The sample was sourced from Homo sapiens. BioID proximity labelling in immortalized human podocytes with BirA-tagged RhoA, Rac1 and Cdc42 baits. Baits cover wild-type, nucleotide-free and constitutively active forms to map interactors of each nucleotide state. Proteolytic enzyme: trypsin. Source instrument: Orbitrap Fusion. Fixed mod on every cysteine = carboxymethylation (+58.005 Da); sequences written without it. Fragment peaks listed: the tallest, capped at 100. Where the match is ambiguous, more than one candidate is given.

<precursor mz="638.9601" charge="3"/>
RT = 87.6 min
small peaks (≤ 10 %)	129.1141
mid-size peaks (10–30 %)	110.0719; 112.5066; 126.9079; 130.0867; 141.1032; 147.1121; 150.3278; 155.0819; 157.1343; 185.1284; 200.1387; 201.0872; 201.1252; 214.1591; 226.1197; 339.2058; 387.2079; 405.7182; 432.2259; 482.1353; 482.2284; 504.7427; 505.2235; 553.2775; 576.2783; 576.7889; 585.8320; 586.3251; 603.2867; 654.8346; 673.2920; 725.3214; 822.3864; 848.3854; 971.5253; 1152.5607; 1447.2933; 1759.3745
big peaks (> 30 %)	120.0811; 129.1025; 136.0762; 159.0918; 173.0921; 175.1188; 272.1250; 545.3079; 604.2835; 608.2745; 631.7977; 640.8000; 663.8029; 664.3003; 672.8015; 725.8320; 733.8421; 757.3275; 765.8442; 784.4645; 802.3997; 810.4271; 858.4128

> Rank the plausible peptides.
1. EAALWEM[Oxidation]EEHQLQER	0.99

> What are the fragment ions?
110.0719 = imm(H); 129.1141 = imm(R); 159.0918 = imm(W); 173.0921 = a2; 175.1188 = y1; 201.0872 = b2; 272.1250 = b3; 405.7182 = y6(2+); 432.2259 = y3; 545.3079 = y4; 553.2775 = b5-H2O; 576.2783 = y9-CH4SO(2+); 608.2745 = y9(2+); 640.8000 = y10-CH4SO(2+); 663.8029 = y10-H2O(2+); 664.3003 = y10-NH3(2+); 672.8015 = y10(2+); 733.8421 = y11-CH4SO(2+); 757.3275 = y11-NH3(2+); 765.8442 = y11(2+); 810.4271 = y6; 822.3864 = y12(2+)

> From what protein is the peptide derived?
Serine/threonine-protein kinase 10 (STK10, O94804), residues 740 to 754.

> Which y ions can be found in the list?
y1, y3, y4, y6, y9, y10, y11 and y12.

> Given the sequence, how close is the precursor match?
m/z calculated: 638.9599. Resulting error: +0.4 ppm.

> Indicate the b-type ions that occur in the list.
b2 and b3.